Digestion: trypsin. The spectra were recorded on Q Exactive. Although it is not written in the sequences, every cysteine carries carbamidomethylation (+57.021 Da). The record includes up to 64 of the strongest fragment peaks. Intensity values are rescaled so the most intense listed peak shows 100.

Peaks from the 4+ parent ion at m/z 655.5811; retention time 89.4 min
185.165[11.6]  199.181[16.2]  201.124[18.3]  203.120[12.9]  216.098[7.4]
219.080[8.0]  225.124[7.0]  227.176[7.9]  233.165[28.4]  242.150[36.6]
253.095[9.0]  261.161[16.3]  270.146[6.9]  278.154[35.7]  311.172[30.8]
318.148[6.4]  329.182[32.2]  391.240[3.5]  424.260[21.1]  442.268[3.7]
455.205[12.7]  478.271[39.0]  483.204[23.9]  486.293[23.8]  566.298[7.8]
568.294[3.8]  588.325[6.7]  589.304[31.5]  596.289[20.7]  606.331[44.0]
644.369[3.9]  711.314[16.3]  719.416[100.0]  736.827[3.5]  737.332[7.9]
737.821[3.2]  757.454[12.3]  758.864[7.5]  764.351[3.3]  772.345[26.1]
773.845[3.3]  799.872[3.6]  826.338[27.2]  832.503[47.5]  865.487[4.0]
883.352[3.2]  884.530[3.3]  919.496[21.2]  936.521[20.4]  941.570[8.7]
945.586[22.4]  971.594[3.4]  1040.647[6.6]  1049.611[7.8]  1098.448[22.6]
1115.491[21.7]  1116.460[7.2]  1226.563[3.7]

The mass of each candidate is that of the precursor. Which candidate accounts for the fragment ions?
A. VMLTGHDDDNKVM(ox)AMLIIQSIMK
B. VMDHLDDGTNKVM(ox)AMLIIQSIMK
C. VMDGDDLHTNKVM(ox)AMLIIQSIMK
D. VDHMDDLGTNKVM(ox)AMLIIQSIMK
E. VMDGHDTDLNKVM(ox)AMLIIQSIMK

Answer: B, VMDHLDDGTNKVM(ox)AMLIIQSIMK. Looking at matched b and y ions, we get 11 for A, 16 for B, 12 for C, 14 for D and 11 for E.

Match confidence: good
Next best: VMDHLDDGTNKVMAM(ox)LIIQSIMK (speculative)
Peak labels for the leading candidate:
y(6) 719.416
y(7) 832.503
y(5) 606.331
y(4) 478.271
int. IQ 242.150
y(2) 278.154
int. IQS 329.182
y(5)-NH3 589.304
int. IQS-H2O 311.172
b(7) 826.338
b(14)^2 772.345
b(4) 483.204
b(10) 1098.448
y(8) 945.586
b(5) 596.289
int. SI 201.124
b(6) 711.314
int. LI-CO 199.181
a(2) 203.120
int. DH 253.095
int. M(ox)A 219.080
int. LI 227.176
int. TN 216.098
y(5)-H2O 588.325
a(3) 318.148
a(5) 568.294
b(11) 1226.563
int. IIQS 442.268
y(3) 391.240
b(13)^2 736.827
b(8) 883.352